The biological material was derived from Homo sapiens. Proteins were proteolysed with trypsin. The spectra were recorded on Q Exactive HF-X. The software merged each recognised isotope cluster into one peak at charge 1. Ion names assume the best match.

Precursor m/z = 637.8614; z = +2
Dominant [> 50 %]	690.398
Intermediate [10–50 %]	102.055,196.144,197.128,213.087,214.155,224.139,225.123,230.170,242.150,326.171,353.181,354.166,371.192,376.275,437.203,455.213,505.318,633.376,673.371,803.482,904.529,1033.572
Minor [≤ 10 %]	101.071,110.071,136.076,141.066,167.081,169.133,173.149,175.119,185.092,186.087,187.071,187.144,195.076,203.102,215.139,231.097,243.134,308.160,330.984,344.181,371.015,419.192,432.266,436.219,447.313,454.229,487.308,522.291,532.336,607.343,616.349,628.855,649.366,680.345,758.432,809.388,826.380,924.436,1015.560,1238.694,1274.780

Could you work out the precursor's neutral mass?
Using (m/z − 1.00728) × 2, the mass is 1273.708 Da.

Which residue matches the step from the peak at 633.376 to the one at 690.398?
The spacing comes out at 57.022. That corresponds to glycine (G), residue mass 57.021.

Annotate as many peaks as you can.
376.275 [y1 +K(tmt)], 505.318 [y2 +E], 633.376 [y3 +Q], 690.398 [y4 +G], 803.482 [y5 +L], 904.529 [y6 +T], 1033.572 [y7 +E], 242.150 [b2 +QL], 371.192 [b3 +E], 487.308 [y2-H2O], 616.349 [y3-NH3], 673.371 [y4-NH3], 1015.560 [y7-H2O], 224.139 [b2-H2O], 225.123 [b2-NH3], 353.181 [b3-H2O], 354.166 [b3-NH3], 454.229 [b4-H2O], 455.213 [b4-NH3], 101.071 [a1], 214.155 [a2], 628.855 [precursor-H2O^2], 186.087 [internal GQ], 187.144 [internal TL-CO], 197.128 [internal TL-H2O], 203.102 [internal ET-CO], 213.087 [internal ET-H2O], 215.139 [internal TL], 231.097 [internal ET], 243.134 [internal LE], 326.171 [internal LET-H2O], 344.181 [internal LET], 102.055 [imm. E], 230.170 [tag ion]

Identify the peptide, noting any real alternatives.
QLETLGQEK(tmt)
Conf.: 99%

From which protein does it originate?
Keratin, type II cytoskeletal 8 (KRT8, P05787), residues 150 to 158.

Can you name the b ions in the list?
b2 and b3.